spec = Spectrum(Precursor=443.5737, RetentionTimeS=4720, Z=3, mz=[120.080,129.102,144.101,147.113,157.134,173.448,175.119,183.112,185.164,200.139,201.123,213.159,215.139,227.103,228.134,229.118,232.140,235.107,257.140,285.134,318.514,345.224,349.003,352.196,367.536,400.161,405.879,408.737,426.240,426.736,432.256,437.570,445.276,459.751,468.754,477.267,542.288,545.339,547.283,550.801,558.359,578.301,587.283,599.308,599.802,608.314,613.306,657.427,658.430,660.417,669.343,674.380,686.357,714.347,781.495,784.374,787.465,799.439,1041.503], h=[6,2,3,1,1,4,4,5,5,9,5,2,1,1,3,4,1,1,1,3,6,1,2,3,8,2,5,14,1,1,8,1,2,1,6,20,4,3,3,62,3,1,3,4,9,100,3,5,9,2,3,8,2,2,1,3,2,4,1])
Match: IDFHLRDSLGR
Confidence: high
PTMs: none
Mass error: -0.3 ppm
Explained intensity: 75%
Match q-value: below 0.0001
Precursor neutral mass: 1327.699 Da
Fragment assignments: 175.119 = y1, 232.140 = y2, 345.224 = y3, 432.256 = y4, 547.283 = y5, 352.196 = y6++, 408.737 = y7++, 477.267 = y8++, 318.514 = y8+++, 550.801 = y9++, 367.536 = y9+++, 608.314 = y10++, 405.879 = y10+++, 229.118 = b2, 686.357 = y6-NH3, 799.439 = y7-NH3, 468.754 = y8-NH3++, 542.288 = y9-NH3++, 599.308 = y10-H2O++, 599.802 = y10-NH3++, 201.123 = a2, 437.570 = prec-H2O+++, 257.140 = int. FH-CO, 285.134 = int. FH, 400.161 = int. DFH, 120.080 = immonium F

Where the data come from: The sample: material: cell lysate; treatment: vehicle (DMSO); time: 4 h. Proteolytic enzyme: trypsin. The mass spectrometer used for acquisition was Orbitrap Fusion.